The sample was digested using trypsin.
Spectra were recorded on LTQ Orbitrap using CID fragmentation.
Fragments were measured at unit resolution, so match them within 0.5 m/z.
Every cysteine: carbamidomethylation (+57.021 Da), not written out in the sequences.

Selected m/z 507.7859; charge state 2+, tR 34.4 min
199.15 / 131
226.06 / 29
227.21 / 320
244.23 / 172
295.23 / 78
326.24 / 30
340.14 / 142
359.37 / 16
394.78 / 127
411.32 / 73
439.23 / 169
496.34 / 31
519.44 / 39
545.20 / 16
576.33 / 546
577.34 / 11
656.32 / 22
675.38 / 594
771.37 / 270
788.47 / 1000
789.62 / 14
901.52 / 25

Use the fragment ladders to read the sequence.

The 2+ precursor ion, m/z 507.7859, has neutral mass 1013.557 Da.

Beginning at water plus a proton (19.018), read the y ions from the C-terminus:
y2 244.23: +225.21 = possibly K/Q + P (order not shown)
y3 359.37: +115.14 = D
y4 519.44: +160.07 = C(+57.02)
y5 576.33: +56.89 = G
y6 675.38: +99.05 = V
y7 788.47: +113.09 = L/I
y8 901.52: +113.05 = L/I
End of the y ladder to MH+: 113.04 = L/I

Take a proton (1.007) as the start and read the b series from the N-terminus:
b2 227.21: +226.20 = possibly E + P, or L/I + L/I (order not shown)
b3 340.14: +112.93 = L/I
b4 439.23: +99.09 = V
b5 496.34: +57.11 = G
b6 656.32: +159.98 = C(+57.02)
Going from the last b ion to the whole peptide (MH+ minus water): 340.23 = a stretch that the mass alone does not identify

So far the sequence reads LLLVGCD<gap 225.21>, with masses in place of the unread parts. Any L could be I.

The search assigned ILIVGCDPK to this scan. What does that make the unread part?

Gap 225.21 -> PK (225.148)
Peptide mass: 1013.558 Da (calculated).

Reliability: 0.99
Peaks accounted for:
788.47  y7+
675.38  y6+
576.33  y5+
227.21  b2+
771.37  b7+ or y7-NH3+
244.23  y2+
439.23  b4+
340.14  b3+
199.15  a2+
394.78  y7++
411.32  a4+
519.44  y4+
496.34  b5+
226.06  y2-H2O+
901.52  y8+
656.32  b6+
359.37  y3+
789.62  y7+ isotope
577.34  y5+ isotope